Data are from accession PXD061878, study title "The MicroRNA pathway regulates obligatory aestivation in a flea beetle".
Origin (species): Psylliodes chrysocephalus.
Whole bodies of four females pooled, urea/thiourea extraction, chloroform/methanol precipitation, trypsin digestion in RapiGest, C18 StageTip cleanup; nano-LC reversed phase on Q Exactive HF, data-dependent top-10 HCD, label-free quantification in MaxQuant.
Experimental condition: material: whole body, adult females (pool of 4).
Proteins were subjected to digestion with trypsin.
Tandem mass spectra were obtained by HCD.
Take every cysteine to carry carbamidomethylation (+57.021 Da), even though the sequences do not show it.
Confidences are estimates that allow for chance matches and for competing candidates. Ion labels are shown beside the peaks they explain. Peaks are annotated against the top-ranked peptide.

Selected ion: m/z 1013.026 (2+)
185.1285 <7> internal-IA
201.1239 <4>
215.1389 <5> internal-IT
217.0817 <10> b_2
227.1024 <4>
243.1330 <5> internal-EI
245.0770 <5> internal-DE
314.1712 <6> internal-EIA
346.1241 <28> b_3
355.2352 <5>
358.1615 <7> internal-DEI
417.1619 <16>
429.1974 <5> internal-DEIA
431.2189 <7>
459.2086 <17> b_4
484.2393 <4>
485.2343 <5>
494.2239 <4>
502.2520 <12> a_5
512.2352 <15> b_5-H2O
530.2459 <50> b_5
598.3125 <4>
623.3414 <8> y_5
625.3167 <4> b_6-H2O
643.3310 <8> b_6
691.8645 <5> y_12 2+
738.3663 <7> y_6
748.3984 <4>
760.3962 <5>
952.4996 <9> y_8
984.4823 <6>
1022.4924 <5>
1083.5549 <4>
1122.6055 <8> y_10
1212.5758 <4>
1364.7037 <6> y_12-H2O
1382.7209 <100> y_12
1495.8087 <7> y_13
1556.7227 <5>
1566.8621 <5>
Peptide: TDEIAIPYGITIDFDTLK, probability 99%
Modified residues: none | Theoretical neutral mass: 2024.0354 Da | Explained intensity: 78% | Bond coverage: 9 of 17 | Organism: Psylliodes chrysocephalus | Observed mass: 2024.037 Da | Order not fixed by the main ion series: T1-D2, P7-Y8, G9-I10, T11-I12, F14-K18